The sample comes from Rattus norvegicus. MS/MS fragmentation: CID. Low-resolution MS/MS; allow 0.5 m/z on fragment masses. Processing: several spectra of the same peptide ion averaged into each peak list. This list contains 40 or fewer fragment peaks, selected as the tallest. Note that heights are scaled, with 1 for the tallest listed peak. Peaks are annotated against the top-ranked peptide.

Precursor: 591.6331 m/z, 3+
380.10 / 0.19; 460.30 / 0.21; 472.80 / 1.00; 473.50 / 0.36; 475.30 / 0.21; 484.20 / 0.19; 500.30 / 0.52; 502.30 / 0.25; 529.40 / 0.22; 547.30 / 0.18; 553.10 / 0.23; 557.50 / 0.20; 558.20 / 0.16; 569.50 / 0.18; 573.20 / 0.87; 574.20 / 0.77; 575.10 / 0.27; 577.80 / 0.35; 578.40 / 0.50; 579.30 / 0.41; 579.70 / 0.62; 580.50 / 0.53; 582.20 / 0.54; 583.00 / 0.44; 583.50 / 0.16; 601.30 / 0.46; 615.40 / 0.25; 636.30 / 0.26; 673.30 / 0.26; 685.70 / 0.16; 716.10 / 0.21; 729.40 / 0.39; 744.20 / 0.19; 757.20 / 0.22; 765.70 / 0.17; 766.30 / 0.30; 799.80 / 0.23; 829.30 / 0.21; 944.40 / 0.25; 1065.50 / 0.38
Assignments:
| m/z | ion |
|---|---|
| 500.30 | y4 |
| 615.40 | y5 +D |
| 729.40 | y6 +N |
| 944.40 | y8 +SQ |
| 472.80 | y8++ |
| 529.40 | y9++ +I |
| 636.30 | y11++ +VD |
| 502.30 | b5 |
| 601.30 | b6 +V |
| 579.70 | b11++ |
| 799.80 | b15++ |
| 484.20 | b5-H2O |
| 685.70 | y12++ or b13++ |
Peptide: VTCVVVDISQNDPEVR - firm, 99%
Modified residues: none
Monoisotopic mass: 1771.8774 Da
Intensity explained: 36%
Taxon: Rattus norvegicus